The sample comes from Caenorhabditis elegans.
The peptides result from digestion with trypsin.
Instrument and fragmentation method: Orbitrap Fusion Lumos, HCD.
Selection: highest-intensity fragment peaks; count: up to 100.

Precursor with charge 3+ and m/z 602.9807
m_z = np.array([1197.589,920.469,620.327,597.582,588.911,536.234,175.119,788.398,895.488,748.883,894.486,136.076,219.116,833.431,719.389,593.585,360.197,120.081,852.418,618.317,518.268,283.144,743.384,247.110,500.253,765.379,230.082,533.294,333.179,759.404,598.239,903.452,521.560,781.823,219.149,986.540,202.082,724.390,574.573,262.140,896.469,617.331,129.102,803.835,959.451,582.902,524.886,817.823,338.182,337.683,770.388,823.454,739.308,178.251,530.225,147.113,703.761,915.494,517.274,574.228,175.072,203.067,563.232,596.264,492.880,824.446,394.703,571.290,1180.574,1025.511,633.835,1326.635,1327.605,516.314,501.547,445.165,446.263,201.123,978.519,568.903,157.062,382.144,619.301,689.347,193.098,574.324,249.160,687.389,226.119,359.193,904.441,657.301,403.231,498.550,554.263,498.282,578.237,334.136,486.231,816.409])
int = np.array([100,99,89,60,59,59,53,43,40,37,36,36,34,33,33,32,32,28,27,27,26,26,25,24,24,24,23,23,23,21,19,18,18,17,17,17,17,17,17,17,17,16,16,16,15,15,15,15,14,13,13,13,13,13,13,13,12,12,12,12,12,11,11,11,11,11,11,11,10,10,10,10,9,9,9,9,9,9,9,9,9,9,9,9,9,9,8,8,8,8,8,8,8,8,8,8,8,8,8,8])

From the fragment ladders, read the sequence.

In neutral form, the 3+ precursor at m/z 602.9807 has a mass of 1805.920 Da.

y series read C-terminus first; origin at water plus a proton (19.018):
y1 147.113: +128.095 = K
y2 262.140: +115.027 = D
y3 333.179: +71.039 = A
y4 446.263: +113.084 = L/I
y5 533.294: +87.031 = S
y6 620.327: +87.033 = S
y7 719.389: +99.062 = V
y8 833.431: +114.042 = N
y9 920.469: +87.038 = S
Step from the final y ion to the whole peptide (MH+): 886.46 = an open gap

Reading from the N-terminal end, the b series starts at a proton (1.007):
b2 247.110: +246.103 = maybe M(+15.99) + V; order not shown
b3 360.197: +113.087 = L/I
b5 518.268: +158.071 = maybe A + S, or G + T; order not shown
b6 617.331: +99.063 = V
b 788.398: +171.067 = maybe G + N; order not shown

From b 788.398, y 920.469 and the neutral mass: 99.07 = V

That gives <gap 246.103>L<gap 158.071>V<gap 171.067>VSNVSSLADK; these steps do not settle the rest. Read L as L or I.

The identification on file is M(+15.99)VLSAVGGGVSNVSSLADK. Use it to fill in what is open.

M(+15.99)V accounts for the 246.103 gap (calc. 246.104).
SA accounts for the 158.071 gap (calc. 158.069).
GGG accounts for the 171.067 gap (calc. 171.064).
Calculated mass 1805.919 Da; observed 1805.920 Da.

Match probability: 0.99
Ion assignments: 147.113 -> y1; 262.140 -> y2; 333.179 -> y3; 446.263 -> y4; 533.294 -> y5; 620.327 -> y6; 719.389 -> y7; 833.431 -> y8; 920.469 -> y9; 247.110 -> b2; 360.197 -> b3; 518.268 -> b5; 617.331 -> b6; 788.398 -> b9; 129.102 -> y1-H2O; 816.409 -> y8-NH3; 903.452 -> y9-NH3; 500.253 -> b5-H2O; 770.388 -> b9-H2O; 219.116 -> a2; 359.193 -> internal-SSLA